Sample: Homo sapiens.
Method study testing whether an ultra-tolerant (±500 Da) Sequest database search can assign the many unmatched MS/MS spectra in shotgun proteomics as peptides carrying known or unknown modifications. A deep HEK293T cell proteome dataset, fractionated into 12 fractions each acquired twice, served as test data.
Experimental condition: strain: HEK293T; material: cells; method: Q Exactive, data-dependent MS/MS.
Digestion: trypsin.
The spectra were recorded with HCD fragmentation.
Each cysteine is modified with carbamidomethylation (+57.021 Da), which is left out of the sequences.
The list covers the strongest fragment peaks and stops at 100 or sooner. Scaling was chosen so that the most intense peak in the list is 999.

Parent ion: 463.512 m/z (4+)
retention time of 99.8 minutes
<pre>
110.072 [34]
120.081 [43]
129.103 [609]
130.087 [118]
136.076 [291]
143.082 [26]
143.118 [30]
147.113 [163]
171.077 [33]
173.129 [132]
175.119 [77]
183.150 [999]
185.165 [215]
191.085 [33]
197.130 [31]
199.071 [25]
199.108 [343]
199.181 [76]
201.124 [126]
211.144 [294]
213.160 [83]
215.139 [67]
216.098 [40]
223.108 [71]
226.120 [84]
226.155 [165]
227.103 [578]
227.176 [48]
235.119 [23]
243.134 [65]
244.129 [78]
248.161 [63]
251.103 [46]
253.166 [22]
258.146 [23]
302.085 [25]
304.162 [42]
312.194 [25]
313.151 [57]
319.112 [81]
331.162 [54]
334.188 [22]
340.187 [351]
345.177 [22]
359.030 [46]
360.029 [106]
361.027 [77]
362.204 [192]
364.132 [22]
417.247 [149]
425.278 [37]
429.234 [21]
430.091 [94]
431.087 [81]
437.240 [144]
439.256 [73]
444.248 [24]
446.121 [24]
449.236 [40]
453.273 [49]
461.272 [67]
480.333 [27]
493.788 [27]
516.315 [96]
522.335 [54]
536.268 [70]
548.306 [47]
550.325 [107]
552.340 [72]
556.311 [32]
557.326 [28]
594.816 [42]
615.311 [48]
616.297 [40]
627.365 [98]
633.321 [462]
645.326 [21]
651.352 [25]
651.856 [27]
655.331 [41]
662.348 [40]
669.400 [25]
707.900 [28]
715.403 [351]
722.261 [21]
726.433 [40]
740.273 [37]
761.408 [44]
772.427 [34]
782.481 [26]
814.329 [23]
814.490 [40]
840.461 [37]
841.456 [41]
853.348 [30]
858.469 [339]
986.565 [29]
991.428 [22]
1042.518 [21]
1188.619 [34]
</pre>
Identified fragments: {"y1-H2O+": 129.103, "y1-NH3+": 130.087, "y1+": 147.113, "a2+": 183.150, "b2+": 211.144, "y2+": 248.161, "SDK-H2O internal": 313.151, "SDK internal": 331.162, "LPE internal": 340.187, "y3-NH3+": 345.177, "y3+": 362.204, "LLSD internal": 429.234, "b4+": 437.240, "b12+++": 439.256, "LSDK internal": 444.248, "y4+": 449.236, "LPEL internal": 453.273, "y9++": 493.788, "y5+": 536.268, "b5+": 550.325, "y11++": 594.816, "y6-H2O+": 615.311, "y6-NH3+": 616.297, "y6+": 633.321, "y12++": 651.352, "y12++ iso1": 651.856, "PELLSD internal": 655.331, "y13++": 707.900, "y14++": 772.427, "y8-H2O+": 840.461, "y8+": 858.469, "y9+": 986.565, "y11+": 1188.619}
Leading candidate: PLPELLSDKPKPSSNTK
Match confidence: firm
Modifications: none | Formula: C82H139N21O27 | Calculated monoisotopic mass: 1850.0149 Da | Explained intensity: 48% | Protein: Coiled-coil domain-containing protein 117 (CCDC117, Q8IWD4) | Position in protein: 213-229 | Taxon: Homo sapiens | Precursor neutral mass: 1850.019 Da | Order taken from the database: P1-L2, S7-D8, P10-K11